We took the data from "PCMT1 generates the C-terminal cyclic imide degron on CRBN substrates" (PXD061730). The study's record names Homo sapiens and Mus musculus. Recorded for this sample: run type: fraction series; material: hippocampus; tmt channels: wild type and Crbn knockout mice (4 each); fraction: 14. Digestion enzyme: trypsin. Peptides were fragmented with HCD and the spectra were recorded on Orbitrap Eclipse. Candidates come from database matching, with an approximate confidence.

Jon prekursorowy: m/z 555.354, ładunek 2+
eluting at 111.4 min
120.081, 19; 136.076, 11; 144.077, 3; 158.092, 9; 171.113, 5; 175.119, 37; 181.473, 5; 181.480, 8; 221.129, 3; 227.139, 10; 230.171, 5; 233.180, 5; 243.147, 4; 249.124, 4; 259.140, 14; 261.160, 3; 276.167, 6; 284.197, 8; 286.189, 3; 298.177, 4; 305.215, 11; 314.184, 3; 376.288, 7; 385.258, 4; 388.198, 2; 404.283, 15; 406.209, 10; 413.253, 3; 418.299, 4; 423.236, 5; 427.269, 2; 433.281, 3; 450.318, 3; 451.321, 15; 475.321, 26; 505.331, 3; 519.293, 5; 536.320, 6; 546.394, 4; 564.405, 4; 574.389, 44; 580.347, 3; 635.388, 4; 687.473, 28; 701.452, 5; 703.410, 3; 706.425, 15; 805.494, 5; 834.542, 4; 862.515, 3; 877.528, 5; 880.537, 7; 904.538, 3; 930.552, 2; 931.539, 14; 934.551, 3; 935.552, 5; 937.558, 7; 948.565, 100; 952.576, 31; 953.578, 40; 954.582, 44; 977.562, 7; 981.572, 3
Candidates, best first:
  [TMTpro]-VAVLFTR: 0.99
Modified residues: a TMTpro tag on the N-terminus
Bonds covered: 6 of 6
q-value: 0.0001
Order taken from the database: none
Annotated peaks:
ion	m/z
b3	574.389
y1	175.119
b4	687.473
b2	475.321
F immonium	120.081
y6	706.425
b1	404.283
y2-17	259.140
tag ion	305.215
y3-17	406.209
y1-17	158.092
internal-AVL	284.197
a1	376.288
y2	276.167
y4	536.320
y3	423.236
y4-17	519.293
y5	635.388
b5	834.542
a3	546.394